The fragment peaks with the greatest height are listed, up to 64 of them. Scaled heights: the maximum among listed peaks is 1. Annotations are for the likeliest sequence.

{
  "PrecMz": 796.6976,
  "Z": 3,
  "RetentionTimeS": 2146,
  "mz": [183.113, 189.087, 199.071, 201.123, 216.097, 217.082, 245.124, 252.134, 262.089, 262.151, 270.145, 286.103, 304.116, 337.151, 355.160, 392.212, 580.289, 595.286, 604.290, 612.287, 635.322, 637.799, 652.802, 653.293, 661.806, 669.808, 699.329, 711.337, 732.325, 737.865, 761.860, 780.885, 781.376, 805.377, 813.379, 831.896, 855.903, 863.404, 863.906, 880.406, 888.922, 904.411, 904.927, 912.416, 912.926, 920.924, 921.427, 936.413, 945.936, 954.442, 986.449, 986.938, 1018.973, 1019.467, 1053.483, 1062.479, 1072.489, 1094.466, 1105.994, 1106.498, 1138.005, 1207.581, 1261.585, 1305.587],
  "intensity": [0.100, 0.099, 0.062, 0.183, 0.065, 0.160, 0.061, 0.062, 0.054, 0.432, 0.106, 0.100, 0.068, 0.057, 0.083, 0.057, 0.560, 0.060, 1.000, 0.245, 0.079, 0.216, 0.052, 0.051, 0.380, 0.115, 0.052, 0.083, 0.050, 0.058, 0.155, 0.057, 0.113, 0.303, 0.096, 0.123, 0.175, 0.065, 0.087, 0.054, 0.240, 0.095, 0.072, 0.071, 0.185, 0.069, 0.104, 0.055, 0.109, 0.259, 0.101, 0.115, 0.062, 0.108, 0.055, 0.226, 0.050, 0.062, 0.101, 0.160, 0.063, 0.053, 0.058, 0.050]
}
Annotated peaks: {"183.113": "b2-H2O", "189.087": "int(TS)", "199.071": "int(SE-H2O)", "201.123": "b2", "216.097": "int(NT)", "217.082": "int(SE)", "245.124": "y2-NH3", "262.151": "y2", "270.145": "b3-H2O", "286.103": "int(SSE-H2O)", "304.116": "int(SSE)", "595.286": "y10-H2O++", "604.290": "y10++", "635.322": "y5", "652.802": "y11-H2O++", "653.293": "y11-NH3++", "661.806": "y11++", "711.337": "y12++", "761.860": "y13++", "805.377": "y14++", "855.903": "y15++", "904.411": "y16-NH3++", "912.926": "y16++", "954.442": "y17-CH4SO++", "986.449": "y17++", "1062.479": "y19-CH4SO++", "1094.466": "y19++", "1105.994": "y20-CH4SO++", "1106.498": "y20-CH4SO++ iso1", "1138.005": "y20++", "1207.581": "y10", "1305.587": "y11-NH3"}
Rank 1: LSSEM[Oxidation]NTSTVN[Deamidated]SAREELMESR, probability 99%
Mods: oxidation on M5 and deamidation on N11; Calculated mass: 2387.0581 Da; Precursor mass error: +5.4 ppm; Intensity explained: 60%; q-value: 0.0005; Protein match: Lamin-B1 (LMNB1, P20700); Precursor neutral mass: 2387.071 Da

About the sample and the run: Peptides were produced with trypsin as the protease. MS/MS on Q Exactive, fragmentation by HCD.